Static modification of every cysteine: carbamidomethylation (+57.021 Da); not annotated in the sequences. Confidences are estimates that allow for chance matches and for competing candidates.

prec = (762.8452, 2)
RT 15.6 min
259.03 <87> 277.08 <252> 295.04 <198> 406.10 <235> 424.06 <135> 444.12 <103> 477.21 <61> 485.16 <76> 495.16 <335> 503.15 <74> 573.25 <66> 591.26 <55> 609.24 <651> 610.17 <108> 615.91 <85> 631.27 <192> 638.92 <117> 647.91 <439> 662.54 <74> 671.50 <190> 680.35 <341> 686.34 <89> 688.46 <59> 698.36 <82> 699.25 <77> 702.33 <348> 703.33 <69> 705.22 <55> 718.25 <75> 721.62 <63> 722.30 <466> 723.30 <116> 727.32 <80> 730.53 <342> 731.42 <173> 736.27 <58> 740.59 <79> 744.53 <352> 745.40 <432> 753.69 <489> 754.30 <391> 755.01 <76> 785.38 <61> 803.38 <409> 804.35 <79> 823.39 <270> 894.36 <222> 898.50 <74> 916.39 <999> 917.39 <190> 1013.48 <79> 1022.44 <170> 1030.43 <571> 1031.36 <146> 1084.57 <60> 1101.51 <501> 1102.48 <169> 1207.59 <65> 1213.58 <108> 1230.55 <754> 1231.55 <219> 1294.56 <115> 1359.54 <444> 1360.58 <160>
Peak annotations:
* 295.04 = y2
* 424.06 = y3
* 495.16 = y4
* 609.24 = y5
* 722.30 = y6
* 823.39 = y7
* 894.36 = y8
* 1022.44 = y9
* 1207.59 = y11
* 1294.56 = y12
* 647.91 = y12²⁺
* 503.15 = b5
* 631.27 = b6
* 702.33 = b7
* 803.38 = b8
* 916.39 = b9
* 1030.43 = b10
* 1101.51 = b11
* 1230.55 = b12
* 615.91 = b12²⁺
* 1359.54 = b13
* 680.35 = b13²⁺
* 277.08 = y2-H2O
* 406.10 = y3-H2O
* 477.21 = y4-H2O
* 591.26 = y5-H2O
* 705.22 = y6-NH3
* 638.92 = y12-H2O²⁺
* 485.16 = b5-H2O
* 785.38 = b8-H2O
* 898.50 = b9-H2O
* 1013.48 = b10-NH3
* 1084.57 = b11-NH3
* 1213.58 = b12-NH3
* 753.69 = prec-H2O²⁺
* 610.17 = y5 iso1
* 703.33 = b7 iso1
* 723.30 = y6 iso1
* 804.35 = b8 iso1
* 917.39 = b9 iso1
* 1031.36 = b10 iso1
* 1102.48 = b11 iso1
* 1231.55 = b12 iso1
* 1360.58 = b13 iso1
Top hit: TESGQKATLNAEEM(+15.99)
Est. probability: 99%
PTMs: oxidation on M14
Elemental formula: C60H101N17O27S
Calculated monoisotopic mass: 1523.6774 Da
Precursor mass error: -1.0 ppm
Matched intensity: 78%
Cleavages seen: 11 of 13
Neutral mass: 1523.676 Da
Peptide ends: one end was not made by the enzyme

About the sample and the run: Note that the data were acquired on Orbitrap Fusion ETD with CID fragmentation. Low-resolution MS/MS; allow 0.5 m/z on fragment masses. Source: synthetic peptides.